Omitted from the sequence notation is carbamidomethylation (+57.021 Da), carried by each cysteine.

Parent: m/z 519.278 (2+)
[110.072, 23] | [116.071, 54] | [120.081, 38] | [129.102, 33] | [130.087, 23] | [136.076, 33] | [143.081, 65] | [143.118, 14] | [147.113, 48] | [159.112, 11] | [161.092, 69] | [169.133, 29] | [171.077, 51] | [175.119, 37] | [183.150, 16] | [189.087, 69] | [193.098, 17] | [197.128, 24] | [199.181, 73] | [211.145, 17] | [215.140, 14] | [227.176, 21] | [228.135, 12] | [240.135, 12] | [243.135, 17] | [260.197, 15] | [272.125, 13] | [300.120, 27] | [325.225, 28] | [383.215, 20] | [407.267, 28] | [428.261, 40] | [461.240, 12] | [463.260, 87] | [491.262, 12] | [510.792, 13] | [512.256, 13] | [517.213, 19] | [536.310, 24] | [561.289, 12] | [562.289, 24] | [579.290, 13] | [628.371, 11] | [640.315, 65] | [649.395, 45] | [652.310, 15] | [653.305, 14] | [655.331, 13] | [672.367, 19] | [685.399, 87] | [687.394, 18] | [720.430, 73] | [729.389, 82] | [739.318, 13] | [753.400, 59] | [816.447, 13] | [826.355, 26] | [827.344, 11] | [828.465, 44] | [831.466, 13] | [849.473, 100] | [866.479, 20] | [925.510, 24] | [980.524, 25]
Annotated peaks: {"y7": 849.473, "y6": 720.430, "a2": 161.092, "b2": 189.087, "b2-H2O": 171.077, "y1": 147.113, "y5": 649.395, "imm F": 120.081, "y1-H2O": 129.102, "y3": 407.267, "b3-H2O": 300.120, "y4": 536.310, "y1-NH3": 130.087, "y2": 260.197, "y7-H2O": 831.466, "internal ALEF": 461.240}
Peptide matches: {"STEALEFIK": 0.99}
Modifications: none
Monoisotopic mass: 1036.5441 Da
Backbone bonds with an ion: 7 of 8
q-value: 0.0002
Neutral mass: 1036.541 Da
Apparently also in the isolation window: LLESMNLIQEHAR [z=3] - y1 175.119, b2 227.176, y3 383.215, y4 512.256, y5 640.315, y6 753.400, y8 980.524

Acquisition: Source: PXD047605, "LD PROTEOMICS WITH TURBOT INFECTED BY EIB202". The sample is from Scophthalmus maximus. Conditions of this sample: material: liver lipid droplets; time: 48 hours post-injection; treatment: PBS injection (control). Cleavage enzyme: trypsin. Instrument = Q Exactive HF; fragmentation = HCD.